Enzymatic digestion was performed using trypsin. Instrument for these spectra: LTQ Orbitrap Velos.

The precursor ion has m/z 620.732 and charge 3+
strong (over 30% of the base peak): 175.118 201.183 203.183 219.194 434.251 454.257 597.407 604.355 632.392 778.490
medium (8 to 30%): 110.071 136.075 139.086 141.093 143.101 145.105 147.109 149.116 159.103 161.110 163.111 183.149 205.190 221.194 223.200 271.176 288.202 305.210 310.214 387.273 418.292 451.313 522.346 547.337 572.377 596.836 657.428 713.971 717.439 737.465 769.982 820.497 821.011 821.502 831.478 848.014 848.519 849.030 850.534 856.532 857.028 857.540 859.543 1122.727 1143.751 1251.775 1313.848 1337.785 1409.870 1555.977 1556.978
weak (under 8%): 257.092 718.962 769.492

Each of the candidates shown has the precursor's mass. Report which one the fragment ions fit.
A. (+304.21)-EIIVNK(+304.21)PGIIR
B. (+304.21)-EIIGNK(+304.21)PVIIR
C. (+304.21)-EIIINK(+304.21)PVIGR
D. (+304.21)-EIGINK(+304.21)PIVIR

D = (+304.21)-EIGINK(+304.21)PIVIR.

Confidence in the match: 0.99
Ions assigned: y1 = 175.12; y2-NH3 = 271.18; y2 = 288.20; intact tag = 305.21; y3 = 387.27; b1 = 434.25; b2 = 547.34; y7(2+) = 572.38; y5 = 597.41; b3 = 604.36; b6(2+) = 632.39; y9(2+) = 657.43; y10(2+) = 713.97; b4 = 717.44; b8(2+) = 737.47; b9-NH3(2+) = 778.49; b5 = 831.48; y7 = 1143.75; y9 = 1313.85; b9-NH3 = 1555.98; b9-NH3 isotope = 1556.98